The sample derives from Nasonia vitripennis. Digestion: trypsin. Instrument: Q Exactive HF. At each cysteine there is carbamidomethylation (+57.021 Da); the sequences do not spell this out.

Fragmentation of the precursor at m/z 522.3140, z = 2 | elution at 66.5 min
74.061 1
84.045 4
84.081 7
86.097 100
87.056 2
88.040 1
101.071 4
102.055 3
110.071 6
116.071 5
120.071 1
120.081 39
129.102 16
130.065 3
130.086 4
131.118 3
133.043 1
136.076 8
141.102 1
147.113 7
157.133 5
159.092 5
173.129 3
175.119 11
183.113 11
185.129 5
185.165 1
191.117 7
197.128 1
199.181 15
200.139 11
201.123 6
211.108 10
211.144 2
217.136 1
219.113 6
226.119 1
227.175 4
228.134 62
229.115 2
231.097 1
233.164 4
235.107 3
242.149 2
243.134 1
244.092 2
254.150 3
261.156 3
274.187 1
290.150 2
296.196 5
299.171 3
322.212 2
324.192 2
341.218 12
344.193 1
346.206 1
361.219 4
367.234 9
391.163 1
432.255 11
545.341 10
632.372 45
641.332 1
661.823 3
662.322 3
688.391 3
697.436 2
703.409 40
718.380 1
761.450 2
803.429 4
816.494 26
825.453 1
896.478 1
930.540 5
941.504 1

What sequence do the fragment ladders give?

The 2+ precursor ion, m/z 522.3140, has neutral mass 1042.613 Da.

In the y series, reading runs from the C-terminus and begins at water plus a proton (19.018):
y1 175.119: +156.101 = R
y2 274.187: +99.068 = V
y3 361.219: +87.032 = S
y4 432.255: +71.036 = A
y5 545.341: +113.086 = L/I
y6 632.372: +87.031 = S
y7 703.409: +71.037 = A
y8 816.494: +113.085 = L/I
y9 930.540: +114.046 = N
Beyond the last y ion, up to the whole peptide (MH+): 113.08 = L/I

With a proton (1.007) as the starting point, the b ladder from the N-terminus reads:
b2 228.134: +227.127 = a gap that fits A + R, or L/I + N, or Q + V (order open)
b3 341.218: +113.084 = L/I

The matching sequence is LNLASLASVR, which has a calculated mass of 1042.613 Da. Note that the steps do not separate L from I.

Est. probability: 0.99
Assigned peaks: {"175.119": "y1", "274.187": "y2", "361.219": "y3", "432.255": "y4", "545.341": "y5", "632.372": "y6", "703.409": "y7", "816.494": "y8", "930.540": "y9", "228.134": "b2", "341.218": "b3", "344.193": "y3-NH3", "211.108": "b2-NH3", "324.192": "b3-NH3", "200.139": "a2", "157.133": "internal LA-CO", "173.129": "internal SL-CO", "183.113": "internal SL-H2O", "185.129": "internal LA", "201.123": "internal SL", "299.171": "internal NLA", "86.097": "Imm-L/I", "87.056": "Imm-N"}